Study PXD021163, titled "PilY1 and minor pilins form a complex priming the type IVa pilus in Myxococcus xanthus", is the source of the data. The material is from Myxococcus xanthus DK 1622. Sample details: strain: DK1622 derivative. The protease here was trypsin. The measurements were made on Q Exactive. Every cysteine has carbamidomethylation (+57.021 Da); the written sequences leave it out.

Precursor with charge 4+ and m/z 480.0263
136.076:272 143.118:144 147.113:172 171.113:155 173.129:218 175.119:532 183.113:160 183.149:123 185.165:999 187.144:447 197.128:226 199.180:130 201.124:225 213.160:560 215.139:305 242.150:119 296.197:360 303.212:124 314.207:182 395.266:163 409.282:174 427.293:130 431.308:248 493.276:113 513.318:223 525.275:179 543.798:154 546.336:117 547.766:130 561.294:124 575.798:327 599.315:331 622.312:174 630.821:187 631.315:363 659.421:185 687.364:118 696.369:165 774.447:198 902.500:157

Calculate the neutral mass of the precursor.
1916.076 Da [(m/z − 1.00728) × 4].

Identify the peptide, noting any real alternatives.
VLVTLLQTM[Oxidation]QDLDKKR
Match probability: 98%

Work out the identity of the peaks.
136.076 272 n/a
143.118 144 n/a
147.113 172 n/a
171.113 155 n/a
173.129 218 internal-VT-CO
175.119 532 y1
183.113 160 internal-VT-H2O
183.149 123 n/a
185.165 999 a2
187.144 447 internal-TL-CO
197.128 226 internal-TL-H2O
199.180 130 n/a
201.124 225 internal-VT
213.160 560 b2
215.139 305 internal-TL
242.150 119 internal-LQ
296.197 360 internal-LVT-H2O
303.212 124 y2
314.207 182 internal-LVT
395.266 163 b4-H2O
409.282 174 n/a
427.293 130 internal-LVTL
431.308 248 y3
493.276 113 y8-CH4SO++
513.318 223 n/a
525.275 179 y8++
543.798 154 y9-CH4SO++
546.336 117 y4
547.766 130 n/a
561.294 124 n/a
575.798 327 y9++
599.315 331 n/a
622.312 174 n/a
630.821 187 y10-H2O++
631.315 363 y10-NH3++
659.421 185 y5
687.364 118 y11-H2O++
696.369 165 y11++
774.447 198 y6
902.500 157 y7

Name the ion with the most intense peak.
The ion a2 accounts for m/z 185.165: the first 2 residues (VL), charge 1+, minus CO.